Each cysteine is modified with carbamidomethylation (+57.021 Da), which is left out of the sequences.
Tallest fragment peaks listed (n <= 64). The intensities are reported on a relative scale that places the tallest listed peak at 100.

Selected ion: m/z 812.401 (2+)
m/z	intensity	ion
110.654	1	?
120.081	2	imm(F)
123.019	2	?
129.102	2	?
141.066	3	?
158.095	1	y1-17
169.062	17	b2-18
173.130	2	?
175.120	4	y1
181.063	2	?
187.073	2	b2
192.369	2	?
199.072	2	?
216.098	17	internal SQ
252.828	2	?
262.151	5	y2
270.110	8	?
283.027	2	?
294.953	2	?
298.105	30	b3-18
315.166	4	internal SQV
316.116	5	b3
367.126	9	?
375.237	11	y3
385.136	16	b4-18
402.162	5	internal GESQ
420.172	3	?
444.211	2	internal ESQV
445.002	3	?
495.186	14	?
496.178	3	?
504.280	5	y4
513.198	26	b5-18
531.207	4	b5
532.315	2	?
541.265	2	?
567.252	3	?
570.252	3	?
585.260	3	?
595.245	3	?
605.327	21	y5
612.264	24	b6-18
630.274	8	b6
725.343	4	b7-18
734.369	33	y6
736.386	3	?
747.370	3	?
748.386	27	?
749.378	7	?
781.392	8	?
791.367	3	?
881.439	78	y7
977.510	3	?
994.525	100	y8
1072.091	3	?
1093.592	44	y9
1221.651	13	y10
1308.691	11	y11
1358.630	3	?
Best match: [Acetyl]-SGESQVLFETEISR (confidence 99%)
Mods: acetylation on the N-terminus; Chemical formula: C69H110N18O27; Backbone bonds with an ion: 12 of 13; Precursor neutral mass: 1622.787 Da

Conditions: Species: Homo sapiens. Digestion was done with trypsin. Precursor fragmentation: HCD.